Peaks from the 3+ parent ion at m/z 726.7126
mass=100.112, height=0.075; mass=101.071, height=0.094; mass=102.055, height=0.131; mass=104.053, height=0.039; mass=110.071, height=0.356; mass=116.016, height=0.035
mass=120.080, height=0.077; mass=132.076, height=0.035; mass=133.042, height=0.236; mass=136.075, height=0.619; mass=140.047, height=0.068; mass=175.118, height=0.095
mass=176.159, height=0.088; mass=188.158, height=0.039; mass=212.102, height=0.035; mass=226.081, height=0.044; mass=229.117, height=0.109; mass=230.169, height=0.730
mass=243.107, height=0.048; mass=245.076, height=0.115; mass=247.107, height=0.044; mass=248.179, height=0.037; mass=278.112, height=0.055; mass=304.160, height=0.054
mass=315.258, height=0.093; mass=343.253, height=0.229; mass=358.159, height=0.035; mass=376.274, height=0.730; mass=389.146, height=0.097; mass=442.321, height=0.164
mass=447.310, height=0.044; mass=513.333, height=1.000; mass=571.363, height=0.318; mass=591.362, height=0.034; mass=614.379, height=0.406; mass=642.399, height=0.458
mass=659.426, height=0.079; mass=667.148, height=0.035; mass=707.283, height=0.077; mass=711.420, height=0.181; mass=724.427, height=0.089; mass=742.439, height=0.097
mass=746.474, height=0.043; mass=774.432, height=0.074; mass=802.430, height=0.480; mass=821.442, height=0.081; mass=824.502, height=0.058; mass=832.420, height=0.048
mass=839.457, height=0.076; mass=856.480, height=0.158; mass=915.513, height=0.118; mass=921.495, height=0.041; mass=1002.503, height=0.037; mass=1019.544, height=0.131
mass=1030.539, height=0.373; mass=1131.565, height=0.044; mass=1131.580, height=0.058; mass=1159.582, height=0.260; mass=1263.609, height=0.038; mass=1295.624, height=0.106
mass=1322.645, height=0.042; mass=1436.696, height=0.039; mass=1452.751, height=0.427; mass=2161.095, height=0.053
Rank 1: [TMT6plex]-IVEAC[Carbamidomethyl]LDEYNQTHK[TMT6plex] [confident]
Elemental formula: C89[13C]8H154N22[15N]2O30S | Precursor mass error: -1.5 ppm | Bonds covered: 13 of 13 | Taxon: Nematostella vectensis
Interpreted peaks:
376.274 → y1
513.333 → y2
614.379 → y3
742.439 → y4
856.480 → y5
1019.544 → y6
1263.609 → y8
343.253 → b1
442.321 → b2
571.363 → b3
642.399 → b4
802.430 → b5
915.513 → b6
1030.539 → b7
1159.582 → b8
1322.645 → b9
1436.696 → b10
724.427 → y4-18
839.457 → y5-17
1131.565 → y7-17
315.258 → a1
774.432 → a5
1131.580 → a8
229.117 → internal-VE
243.107 → internal-NQ
245.076 → internal-DE
278.112 → internal-YN
358.159 → internal-LDE
389.146 → internal-C[Carbamidomethyl]LD
101.071 → immonium Q
102.055 → immonium E
110.071 → immonium H
133.042 → immonium C(cam)
136.075 → immonium Y
230.169 → tag ion

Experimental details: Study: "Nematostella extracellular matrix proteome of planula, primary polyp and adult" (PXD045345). The origin of the sample is Nematostella vectensis. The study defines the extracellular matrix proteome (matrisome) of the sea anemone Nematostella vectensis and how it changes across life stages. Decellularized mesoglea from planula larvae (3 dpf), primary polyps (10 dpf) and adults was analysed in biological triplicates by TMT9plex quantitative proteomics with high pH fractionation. Cleavage enzyme: trypsin. Spectra were acquired on Q Exactive.